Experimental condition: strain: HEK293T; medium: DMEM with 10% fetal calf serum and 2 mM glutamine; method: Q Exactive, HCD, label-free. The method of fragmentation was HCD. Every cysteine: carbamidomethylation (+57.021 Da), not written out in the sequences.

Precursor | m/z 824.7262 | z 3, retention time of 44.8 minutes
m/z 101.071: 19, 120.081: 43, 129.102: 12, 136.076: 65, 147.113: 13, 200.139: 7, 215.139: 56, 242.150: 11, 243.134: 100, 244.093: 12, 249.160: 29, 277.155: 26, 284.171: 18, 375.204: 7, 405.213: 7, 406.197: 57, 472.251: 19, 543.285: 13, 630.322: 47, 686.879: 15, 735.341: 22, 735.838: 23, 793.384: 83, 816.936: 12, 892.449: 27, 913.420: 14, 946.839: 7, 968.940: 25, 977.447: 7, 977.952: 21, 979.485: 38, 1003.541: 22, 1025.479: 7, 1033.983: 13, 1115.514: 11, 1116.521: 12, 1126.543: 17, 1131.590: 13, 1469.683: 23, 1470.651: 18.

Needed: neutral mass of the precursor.
2471.157 Da, where the mass equals 3 times (m/z − 1.00728).

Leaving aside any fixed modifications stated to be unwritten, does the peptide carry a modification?
No, none to report.

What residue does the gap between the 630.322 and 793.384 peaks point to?
Taking the difference yields 163.062, in agreement with tyrosine (Y), residue mass 163.063.

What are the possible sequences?
LEYLQENIGNGDFSVYSASTHK (0.99)

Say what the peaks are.
101.071: imm(Q)
120.081: imm(F)
129.102: y1-H2O
136.076: imm(Y)
147.113: y1
215.139: a2
242.150: LQ internal
243.134: b2
244.093: EN internal
249.160: YL-CO internal
277.155: YL internal
284.171: y2
405.213: YLQ internal
406.197: b3
472.251: y4
543.285: y5
630.322: y6
735.341: y14++
735.838: y14++ M+1
793.384: y7
892.449: y8
913.420: y17++
968.940: y18-NH3++
977.447: y18++
979.485: y9
1025.479: y19-NH3++
1033.983: y19++
1115.514: y20++
1126.543: y10
1469.683: y14

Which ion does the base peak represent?
You are looking at b2 at m/z 243.134, which corresponds to the first 2 residues (LE), charge 1+.

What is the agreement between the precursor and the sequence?
With a calculated m/z of 824.7274, the error comes to -1.5 ppm.

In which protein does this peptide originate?
Hypoxia-inducible factor 1-alpha inhibitor (HIF1AN, Q9NWT6), residues 78 to 99.

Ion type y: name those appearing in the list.
y1, y2, y4, y5, y6, y7, y8, y9, y10, y14, y17, y18, y19 and y20.